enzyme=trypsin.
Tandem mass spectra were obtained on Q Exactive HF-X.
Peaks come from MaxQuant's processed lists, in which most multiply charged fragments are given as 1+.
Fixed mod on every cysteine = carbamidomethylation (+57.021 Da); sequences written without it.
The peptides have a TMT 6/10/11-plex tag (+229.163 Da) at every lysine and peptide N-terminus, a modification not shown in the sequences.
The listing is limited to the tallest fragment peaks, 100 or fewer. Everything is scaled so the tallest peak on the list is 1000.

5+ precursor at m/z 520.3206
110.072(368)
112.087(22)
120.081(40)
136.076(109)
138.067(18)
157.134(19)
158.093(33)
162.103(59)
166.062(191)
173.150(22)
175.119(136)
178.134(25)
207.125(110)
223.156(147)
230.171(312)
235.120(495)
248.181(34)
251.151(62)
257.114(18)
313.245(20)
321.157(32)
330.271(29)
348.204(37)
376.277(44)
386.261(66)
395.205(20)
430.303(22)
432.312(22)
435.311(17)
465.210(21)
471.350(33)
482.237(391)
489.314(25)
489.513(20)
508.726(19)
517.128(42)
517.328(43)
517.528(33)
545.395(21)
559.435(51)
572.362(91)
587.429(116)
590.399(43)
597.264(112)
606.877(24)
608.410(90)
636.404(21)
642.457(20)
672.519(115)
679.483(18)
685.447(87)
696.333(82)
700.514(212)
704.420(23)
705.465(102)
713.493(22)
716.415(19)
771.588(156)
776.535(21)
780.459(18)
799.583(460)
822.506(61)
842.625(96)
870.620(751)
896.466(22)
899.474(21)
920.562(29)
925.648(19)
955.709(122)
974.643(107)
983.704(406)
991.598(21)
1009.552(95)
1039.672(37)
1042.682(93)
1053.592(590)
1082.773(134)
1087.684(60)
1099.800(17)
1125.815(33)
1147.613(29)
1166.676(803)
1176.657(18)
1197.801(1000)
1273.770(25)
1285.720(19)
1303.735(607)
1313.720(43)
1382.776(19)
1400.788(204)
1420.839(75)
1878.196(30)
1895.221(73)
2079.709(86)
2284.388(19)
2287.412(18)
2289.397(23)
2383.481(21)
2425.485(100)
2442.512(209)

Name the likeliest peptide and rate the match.
1. KLVAIVDPHIKVDSGYR [very strong]

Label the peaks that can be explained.
110.072 immonium H, 112.087 immonium R-NH3, 136.076 immonium Y, 158.093 y1-NH3, 175.119 y1, 207.125 internal PH-CO, 223.156 internal HI-CO, 230.171 intact tag, 235.120 internal PH, 251.151 internal HI, 321.157 y2-NH3, 348.204 internal PHI, 395.205 y3, 465.210 y4-NH3, 471.350 internal IK, 482.237 y4, 559.435 a1, 572.362 internal KVD, 587.429 b1, 590.399 b7-H2O 2+, 597.264 y5, 608.410 internal HIK, 672.519 a2, 685.447 internal IKVD, 696.333 y6, 700.514 b2, 705.465 internal PHIK, 771.588 a3, 799.583 b3, 842.625 a4, 870.620 b4, 955.709 a5, 983.704 b5, 1053.592 y7, 1082.773 b6, 1166.676 y8, 1197.801 b7, 1285.720 y9-H2O, 1303.735 y9, 1382.776 y10-H2O, 1400.788 y10